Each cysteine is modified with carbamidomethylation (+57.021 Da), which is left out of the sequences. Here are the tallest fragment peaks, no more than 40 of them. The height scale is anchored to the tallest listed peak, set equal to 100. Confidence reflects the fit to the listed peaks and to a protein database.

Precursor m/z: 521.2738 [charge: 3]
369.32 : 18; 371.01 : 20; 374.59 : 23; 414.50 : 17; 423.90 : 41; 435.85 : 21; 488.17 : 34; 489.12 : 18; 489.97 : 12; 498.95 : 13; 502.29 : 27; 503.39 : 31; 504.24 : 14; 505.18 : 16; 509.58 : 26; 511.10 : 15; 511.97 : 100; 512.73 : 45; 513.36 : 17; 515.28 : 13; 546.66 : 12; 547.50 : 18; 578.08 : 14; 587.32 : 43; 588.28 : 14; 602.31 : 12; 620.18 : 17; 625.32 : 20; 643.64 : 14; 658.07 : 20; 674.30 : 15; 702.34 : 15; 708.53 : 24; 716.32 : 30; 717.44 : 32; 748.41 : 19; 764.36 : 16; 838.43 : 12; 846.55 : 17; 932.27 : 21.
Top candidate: SRDEVESEKILEK (99%)
Mods: none
Calculated mass: 1560.7995 Da
Matched intensity: 27%
Bonds covered: 5 of 12
Neutral mass: 1560.800 Da
Order not shown by the fragments: S1-D3, V5-E6, S7-K9, I10-E12
Identified fragments: 502.29 -> y4; 846.55 -> y7; 423.90 -> y7^2+; 602.31 -> y10^2+; 488.17 -> b4; 716.32 -> b6; 708.53 -> b12^2+; 587.32 -> b10^2+ or b5; 515.28 -> prec-18^3+

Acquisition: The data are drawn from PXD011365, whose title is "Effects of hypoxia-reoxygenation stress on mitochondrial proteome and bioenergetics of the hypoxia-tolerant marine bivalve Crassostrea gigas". Organism(s): Magallana gigas. Sample details: material: gill mitochondria; extract: phosphoprotein-enriched mitochondrial proteins. The proteins were cleaved with trypsin. Fragments were measured at unit resolution, so match them within 0.5 m/z.